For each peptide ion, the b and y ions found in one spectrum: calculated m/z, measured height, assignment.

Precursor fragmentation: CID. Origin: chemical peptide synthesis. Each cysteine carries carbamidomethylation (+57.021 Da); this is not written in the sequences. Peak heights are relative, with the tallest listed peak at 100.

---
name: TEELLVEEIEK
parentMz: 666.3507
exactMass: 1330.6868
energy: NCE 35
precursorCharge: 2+
mz: [231.098, 276.155, 360.140, 389.239, 473.224, 518.282, 551.306, 586.308, 647.325, 685.377, 746.393, 814.419, 859.477, 943.462, 972.561, 1056.546, 1101.604, 1185.589]
intensity: [16, 3, 18, 6, 25, 22, 6, 40, 64, 24, 100, 14, 59, 5, 24, 9, 48, 10]
ion: ["b2", "y2", "b3", "y3", "b4", "y4", "y9(2+)", "b5", "y5", "b6", "y6", "b7", "y7", "b8", "y8", "b9", "y9", "b10"]

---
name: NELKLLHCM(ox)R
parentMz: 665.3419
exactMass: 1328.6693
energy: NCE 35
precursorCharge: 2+
mz: [244.093, 322.154, 356.224, 357.177, 423.210, 424.753, 482.185, 485.272, 487.257, 504.768, 543.799, 578.286, 598.356, 608.320, 619.244, 711.440, 732.328, 845.412, 848.499, 973.507, 1008.530, 1086.591, 1155.565]
intensity: [22, 8, 2, 45, 5, 3, 32, 9, 22, 2, 100, 2, 38, 10, 89, 33, 61, 74, 27, 28, 5, 8, 6]
ion: ["b2", "y2", "b6(2+)", "b3", "y6(2+)", "b7(2+)", "y3", "b4", "y7(2+)", "b8(2+)", "y8(2+)", "b9(2+)", "b5", "y9(2+)", "y4", "b6", "y5", "y6", "b7", "y7", "b8", "y8", "b9"]

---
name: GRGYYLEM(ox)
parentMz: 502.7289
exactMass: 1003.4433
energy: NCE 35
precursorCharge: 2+
mz: [166.053, 214.130, 295.096, 408.180, 420.206, 434.215, 474.218, 571.243, 597.278, 710.362, 791.328, 839.405]
intensity: [32, 2, 23, 20, 4, 15, 15, 9, 27, 77, 2, 100]
ion: ["y1", "b2", "y2", "y3", "b7(2+)", "b4", "y7(2+)", "y4", "b5", "b6", "y6", "b7"]

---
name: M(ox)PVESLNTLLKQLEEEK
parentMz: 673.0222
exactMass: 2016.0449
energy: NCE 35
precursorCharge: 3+
mz: [245.095, 276.155, 344.164, 405.198, 452.243, 473.206, 508.785, 534.241, 565.327, 615.851, 621.842, 647.325, 729.414, 742.413, 772.930, 775.383, 787.365, 806.934, 837.451, 871.456, 886.986, 888.413, 903.478, 935.977, 1001.497, 1016.562, 1114.581]
intensity: [7, 9, 9, 7, 7, 4, 7, 7, 4, 7, 4, 7, 17, 4, 59, 17, 4, 7, 100, 13, 87, 24, 13, 52, 4, 11, 4]
ion: ["b2", "y2", "b3", "y3", "y7(2+)", "b4", "y8(2+)", "y4", "y9(2+)", "y10(2+)", "b11(2+)", "y5", "y12(2+)", "b13(2+)", "y13(2+)", "y6", "b7", "b14(2+)", "y14(2+)", "b15(2+)", "y15(2+)", "b8", "y7", "b16(2+)", "b9", "y8", "b10"]

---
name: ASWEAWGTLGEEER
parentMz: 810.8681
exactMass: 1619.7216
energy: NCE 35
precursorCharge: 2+
mz: [304.162, 345.156, 433.204, 474.198, 545.235, 562.247, 574.273, 619.268, 731.315, 732.352, 775.350, 788.336, 833.400, 889.384, 890.421, 1002.468, 1059.489, 1076.501, 1147.538, 1188.532, 1276.580, 1317.575, 1446.617]
intensity: [5, 2, 11, 8, 15, 14, 1, 69, 49, 40, 4, 17, 22, 8, 100, 21, 11, 56, 24, 7, 6, 3, 3]
ion: ["y2", "b3", "y3", "b4", "b5", "y4", "y10(2+)", "y5", "b6", "y6", "y13(2+)", "b7", "y7", "b8", "y8", "b9", "b10", "y9", "y10", "b11", "y11", "b12", "b13"]

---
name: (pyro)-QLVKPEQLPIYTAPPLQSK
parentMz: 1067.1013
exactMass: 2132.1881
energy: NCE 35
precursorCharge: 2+
mz: [362.203, 452.287, 475.287, 549.340, 565.334, 572.340, 669.393, 678.382, 740.430, 806.441, 841.478, 905.509, 919.525, 955.043, 1004.541, 1016.578, 1117.625, 1129.662, 1214.678, 1292.725, 1327.762, 1393.773, 1455.821, 1464.810, 1561.862, 1584.863, 1681.916, 1771.999, 1900.058, 1987.090]
intensity: [1, 1, 1, 2, 4, 9, 100, 9, 17, 6, 19, 20, 18, 3, 19, 1, 2, 11, 85, 7, 15, 7, 5, 43, 2, 1, 43, 4, 3, 1]
ion: ["y3", "b4", "y4", "b5", "b10(2+)", "y5", "y6", "b6", "y7", "b7", "y8", "y16(2+)", "b8", "y17(2+)", "y9", "b9", "y10", "b10", "y11", "b11", "y12", "b12", "y13", "b13", "b14", "y14", "y15", "b16", "b17", "b18"]